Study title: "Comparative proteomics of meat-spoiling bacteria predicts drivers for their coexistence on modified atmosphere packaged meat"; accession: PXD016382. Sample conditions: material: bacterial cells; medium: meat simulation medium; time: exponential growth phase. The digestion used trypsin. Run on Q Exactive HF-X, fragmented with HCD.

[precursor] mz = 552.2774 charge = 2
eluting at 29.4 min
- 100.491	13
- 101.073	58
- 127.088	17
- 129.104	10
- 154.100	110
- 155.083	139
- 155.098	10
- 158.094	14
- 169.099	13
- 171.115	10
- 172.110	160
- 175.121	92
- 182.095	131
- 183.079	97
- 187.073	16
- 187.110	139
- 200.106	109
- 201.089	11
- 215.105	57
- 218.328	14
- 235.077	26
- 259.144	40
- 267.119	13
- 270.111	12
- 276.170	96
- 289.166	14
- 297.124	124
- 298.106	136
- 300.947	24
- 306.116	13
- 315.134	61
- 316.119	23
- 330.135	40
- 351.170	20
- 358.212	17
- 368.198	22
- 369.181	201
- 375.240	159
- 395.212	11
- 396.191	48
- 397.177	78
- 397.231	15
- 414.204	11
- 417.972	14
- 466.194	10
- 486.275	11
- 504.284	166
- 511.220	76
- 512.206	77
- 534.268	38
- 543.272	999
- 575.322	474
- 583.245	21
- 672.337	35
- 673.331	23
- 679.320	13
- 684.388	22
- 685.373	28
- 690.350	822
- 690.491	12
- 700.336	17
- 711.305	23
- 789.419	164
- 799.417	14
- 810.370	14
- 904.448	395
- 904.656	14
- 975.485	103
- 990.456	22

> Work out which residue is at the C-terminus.
The residue is arginine (R).

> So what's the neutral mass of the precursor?
The m/z less the proton mass (1.00728), all multiplied by 2, is 1102.540 Da.

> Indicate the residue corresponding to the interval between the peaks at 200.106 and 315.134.
gap=115.028; residue=aspartate (D); residue mass=115.027

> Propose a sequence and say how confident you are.
QADVDAEVTR (confidence 99%)

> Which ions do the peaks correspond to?
543.272 (parent-H2O++); 690.350 (y6); 575.322 (y5); 904.448 (y8); 504.284 (y4); 789.419 (y7); 172.110 (a2); 375.240 (y3); 187.110 (DV-CO internal); 298.106 (b3-NH3); 182.095 (b2-H2O); 297.124 (b3-H2O); 200.106 (b2); 975.485 (y9); 183.079 (b2-NH3); 276.170 (y2); 175.121 (y1); 397.177 (b4-NH3); 512.206 (b5-NH3); 511.220 (b5-H2O); 315.134 (b3); 101.073 (a1); 215.105 (DV internal); 396.191 (b4-H2O); 259.144 (y2-NH3); 330.135 (DVD internal); 672.337 (y6-H2O); 316.119 (DAE internal); 711.305 (b7-H2O); 583.245 (b6-NH3); 358.212 (y3-NH3); 187.073 (AD internal); 158.094 (y1-NH3); 810.370 (b8-H2O); 414.204 (b4); 486.275 (y4-H2O); 201.089 (AE internal); 395.212 (y7++)

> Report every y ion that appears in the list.
y1, y2, y3, y4, y5, y6, y7, y8 and y9.

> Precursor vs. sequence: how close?
The calculated m/z equals 552.2700; accordingly, the error equals +13.4 ppm.

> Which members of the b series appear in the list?
b2, b3 and b4.

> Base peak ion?
The peak at m/z 543.272 is assigned to parent-H2O++, which represents the whole peptide after loss of water.